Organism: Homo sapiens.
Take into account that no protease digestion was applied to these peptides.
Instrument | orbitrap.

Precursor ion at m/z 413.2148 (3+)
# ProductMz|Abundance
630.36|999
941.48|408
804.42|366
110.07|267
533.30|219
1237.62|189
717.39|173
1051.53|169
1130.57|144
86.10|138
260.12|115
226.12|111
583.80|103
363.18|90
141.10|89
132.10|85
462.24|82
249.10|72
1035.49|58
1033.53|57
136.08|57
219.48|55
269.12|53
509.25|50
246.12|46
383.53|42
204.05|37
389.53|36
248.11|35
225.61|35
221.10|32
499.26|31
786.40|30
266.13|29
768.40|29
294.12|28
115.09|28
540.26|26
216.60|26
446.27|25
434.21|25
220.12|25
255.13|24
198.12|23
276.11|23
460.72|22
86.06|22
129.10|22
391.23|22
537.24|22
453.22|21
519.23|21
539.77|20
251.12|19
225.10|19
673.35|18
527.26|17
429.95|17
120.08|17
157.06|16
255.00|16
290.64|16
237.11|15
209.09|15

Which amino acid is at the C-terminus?
L/I, that is, leucine or isoleucine.

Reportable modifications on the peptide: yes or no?
No, none.

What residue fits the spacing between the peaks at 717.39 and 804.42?
Subtraction gives 87.03, which matches the residue mass of serine (S) (87.03).

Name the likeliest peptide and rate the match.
{"APQHSSPSRSAL": "near certain, 99%"}

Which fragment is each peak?
imm(L/I) at 86.10; imm(H) at 110.07; y1+ at 132.10; a2+ at 141.10; internal-PQ-CO at 198.12; internal-HS at 225.10; internal-PQ at 226.12; internal-QH at 266.13; internal-PQH at 363.18; y11+++ at 389.53; y4+ at 446.27; y9-H2O++ at 462.24; internal-PSRSA at 499.26; b10-H2O++ at 509.25; y5+ at 533.30; internal-PQHSS at 537.24; y11++ at 583.80; y6+ at 630.36; y7+ at 717.39; y8+ at 804.42; y9+ at 941.48; b10+ at 1035.49; y10-H2O+ at 1051.53; parent+ at 1237.62